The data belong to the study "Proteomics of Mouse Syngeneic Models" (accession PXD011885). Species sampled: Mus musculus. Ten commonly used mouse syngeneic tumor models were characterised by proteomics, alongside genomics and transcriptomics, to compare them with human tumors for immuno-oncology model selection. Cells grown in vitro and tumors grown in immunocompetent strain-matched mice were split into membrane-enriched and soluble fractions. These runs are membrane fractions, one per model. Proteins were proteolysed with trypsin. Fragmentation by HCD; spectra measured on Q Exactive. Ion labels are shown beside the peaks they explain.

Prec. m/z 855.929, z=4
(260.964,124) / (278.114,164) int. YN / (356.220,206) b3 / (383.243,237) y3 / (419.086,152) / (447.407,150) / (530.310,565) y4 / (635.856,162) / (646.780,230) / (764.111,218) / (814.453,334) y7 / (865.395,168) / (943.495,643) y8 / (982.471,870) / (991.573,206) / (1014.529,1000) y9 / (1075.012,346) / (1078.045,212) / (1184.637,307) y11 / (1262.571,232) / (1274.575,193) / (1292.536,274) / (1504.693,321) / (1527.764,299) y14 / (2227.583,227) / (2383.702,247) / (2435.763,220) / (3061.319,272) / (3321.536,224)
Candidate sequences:
* ILESQSSSSHLADYVLYNNDGLAENGIFHVK (0.90)
Chemical formula: C151H230N40O51
Theoretical neutral mass: 3419.6634 Da
Matched intensity: 43%
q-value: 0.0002
From protein: Alpha-mannosidase 2 (Man2a1, P27046)
Position in protein: 720-750
Species: Mus musculus